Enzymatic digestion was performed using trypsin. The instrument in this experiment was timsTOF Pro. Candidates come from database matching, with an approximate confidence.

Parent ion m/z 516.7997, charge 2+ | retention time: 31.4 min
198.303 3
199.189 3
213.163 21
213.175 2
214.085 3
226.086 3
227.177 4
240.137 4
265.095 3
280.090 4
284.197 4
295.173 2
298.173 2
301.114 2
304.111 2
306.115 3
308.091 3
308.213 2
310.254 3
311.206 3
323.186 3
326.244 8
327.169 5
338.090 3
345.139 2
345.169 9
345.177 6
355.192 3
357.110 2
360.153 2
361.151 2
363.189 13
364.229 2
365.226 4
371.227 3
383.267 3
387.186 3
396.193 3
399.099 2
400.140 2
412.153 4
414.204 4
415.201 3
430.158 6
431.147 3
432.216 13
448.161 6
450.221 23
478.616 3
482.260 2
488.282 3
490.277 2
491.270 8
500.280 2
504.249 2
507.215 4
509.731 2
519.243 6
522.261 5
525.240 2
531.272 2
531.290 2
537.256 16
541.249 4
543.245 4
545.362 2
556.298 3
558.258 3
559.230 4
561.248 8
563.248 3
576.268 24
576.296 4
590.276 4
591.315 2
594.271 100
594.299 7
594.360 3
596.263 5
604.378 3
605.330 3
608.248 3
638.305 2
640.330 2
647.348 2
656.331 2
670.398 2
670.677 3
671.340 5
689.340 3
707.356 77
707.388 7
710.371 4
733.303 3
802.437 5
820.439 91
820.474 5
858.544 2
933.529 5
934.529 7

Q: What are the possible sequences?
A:
- VILIGSSSEK, probability 99%

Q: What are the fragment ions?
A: b2 (213.163), int. IL (227.177), int. LIG (284.197), b3 (326.244), y3-H2O (345.177), y3 (363.189), int. LIGS (371.227), y4-H2O (432.216), y4 (450.221), y5-H2O (519.243), y5 (537.256), y6-H2O (576.268), y6 (594.271), y7-H2O (689.340), y7 (707.356), y8-H2O (802.437), y8 (820.439), y9 (933.529)

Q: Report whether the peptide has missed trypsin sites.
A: No.

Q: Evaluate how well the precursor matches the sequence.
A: m/z (calc) = 516.8004; error = -1.4 ppm.